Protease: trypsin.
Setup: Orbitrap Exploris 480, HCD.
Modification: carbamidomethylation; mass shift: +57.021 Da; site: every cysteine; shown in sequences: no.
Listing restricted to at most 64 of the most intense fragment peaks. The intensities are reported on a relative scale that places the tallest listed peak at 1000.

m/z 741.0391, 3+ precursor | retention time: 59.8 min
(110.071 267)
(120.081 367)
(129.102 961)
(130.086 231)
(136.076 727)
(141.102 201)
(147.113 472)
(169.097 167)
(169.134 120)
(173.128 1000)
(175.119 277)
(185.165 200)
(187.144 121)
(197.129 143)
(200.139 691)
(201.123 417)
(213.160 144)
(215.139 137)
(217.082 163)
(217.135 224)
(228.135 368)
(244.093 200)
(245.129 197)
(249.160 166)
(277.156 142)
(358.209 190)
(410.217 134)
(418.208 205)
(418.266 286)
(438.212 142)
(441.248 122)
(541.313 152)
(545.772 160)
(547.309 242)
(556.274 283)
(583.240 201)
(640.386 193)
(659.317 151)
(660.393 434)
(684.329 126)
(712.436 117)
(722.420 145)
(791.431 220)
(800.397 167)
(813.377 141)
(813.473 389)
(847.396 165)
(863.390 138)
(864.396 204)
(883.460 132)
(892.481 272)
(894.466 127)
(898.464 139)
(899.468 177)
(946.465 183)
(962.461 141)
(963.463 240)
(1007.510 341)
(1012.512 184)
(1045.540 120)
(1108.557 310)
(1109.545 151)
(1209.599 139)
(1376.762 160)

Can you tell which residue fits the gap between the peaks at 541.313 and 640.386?
A gap of 99.073 fits valine (V), residue mass 99.068.

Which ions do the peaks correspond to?
147.113 (y1), 418.266 (y4), 547.309 (y5), 660.393 (y6), 791.431 (y7), 892.481 (y8), 1007.510 (y9), 1108.557 (y10), 1209.599 (y11), 200.139 (b2), 541.313 (b5), 640.386 (b6), 883.460 (b8), 1012.512 (b9), 129.102 (y1-H2O), 130.086 (y1-NH3), 201.123 (y4-NH3^2+), 545.772 (y10-H2O^2+), 441.248 (internal PPFV), 556.274 (internal PPFVD), 120.081 (imm. F)

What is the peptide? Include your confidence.
KAPPFVDQETTDTMLETGIK
Reliability: 99%

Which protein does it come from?
ATP synthase subunit beta (atpD, A0A857DMA9), residues 116 to 135.

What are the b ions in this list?
b2, b5, b6, b8 and b9.

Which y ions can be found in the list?
y1, y4, y5, y6, y7, y8, y9, y10 and y11.